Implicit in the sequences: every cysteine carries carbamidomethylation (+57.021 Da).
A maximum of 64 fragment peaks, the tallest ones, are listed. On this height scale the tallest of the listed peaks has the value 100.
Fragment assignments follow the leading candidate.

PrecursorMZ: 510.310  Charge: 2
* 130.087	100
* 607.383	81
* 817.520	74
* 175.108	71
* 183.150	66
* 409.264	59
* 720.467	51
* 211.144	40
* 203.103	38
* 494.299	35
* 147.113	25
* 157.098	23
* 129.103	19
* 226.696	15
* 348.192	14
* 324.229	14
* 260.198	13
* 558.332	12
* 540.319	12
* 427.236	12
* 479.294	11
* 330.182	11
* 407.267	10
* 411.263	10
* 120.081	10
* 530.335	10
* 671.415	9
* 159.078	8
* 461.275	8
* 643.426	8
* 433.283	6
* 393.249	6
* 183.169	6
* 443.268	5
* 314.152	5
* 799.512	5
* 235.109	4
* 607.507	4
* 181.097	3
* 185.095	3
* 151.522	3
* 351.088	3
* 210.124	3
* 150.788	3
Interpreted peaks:
| m/z | ion |
|---|---|
| 147.113 | y1 |
| 260.198 | y2 |
| 407.267 | y3 |
| 494.299 | y4 |
| 607.383 | y5 |
| 720.467 | y6 |
| 817.520 | y7 |
| 409.264 | y7++ |
| 203.103 | b2 |
| 129.103 | y1-H2O |
| 130.087 | y1-NH3 |
| 799.512 | y7-H2O |
| 185.095 | b2-H2O |
| 175.108 | a2 |
| 183.150 | int(PL-CO) |
| 211.144 | int(PL) |
| 235.109 | int(SF) |
| 324.229 | int(PLL) |
| 330.182 | int(LSF-H2O) |
| 348.192 | int(LSF) |
| 411.263 | int(PLLS) |
| 461.275 | int(LLSF) |
| 558.332 | int(PLLSF) |
| 671.415 | int(PLLSFL) |
| 120.081 | F immonium |
Peptide matches:
* TTPLLSFLK (prob. 99%)
Formula: C49H82N10O13
Calculated mass: 1018.6063 Da
Backbone bonds with an ion: 7 of 8
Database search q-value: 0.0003
Protein: Regulator of nonsense transcripts 3B (UPF3B, Q9BZI7)
Location: 197-205
Neutral mass: 1018.605 Da

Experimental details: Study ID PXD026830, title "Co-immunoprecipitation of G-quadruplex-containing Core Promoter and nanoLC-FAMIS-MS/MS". The sample originates from Homo sapiens. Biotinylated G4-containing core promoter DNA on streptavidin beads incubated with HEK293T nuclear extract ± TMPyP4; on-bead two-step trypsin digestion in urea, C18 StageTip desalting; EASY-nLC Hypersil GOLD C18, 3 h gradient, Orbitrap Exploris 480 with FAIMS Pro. The sample: strain: HEK293T; material: nuclear extract; extract: pull-down with biotinylated G4-containing core promoter DNA; treatment: vehicle (DMSO). Enzymatic digestion was performed using trypsin. Setup: Orbitrap Exploris 480, HCD.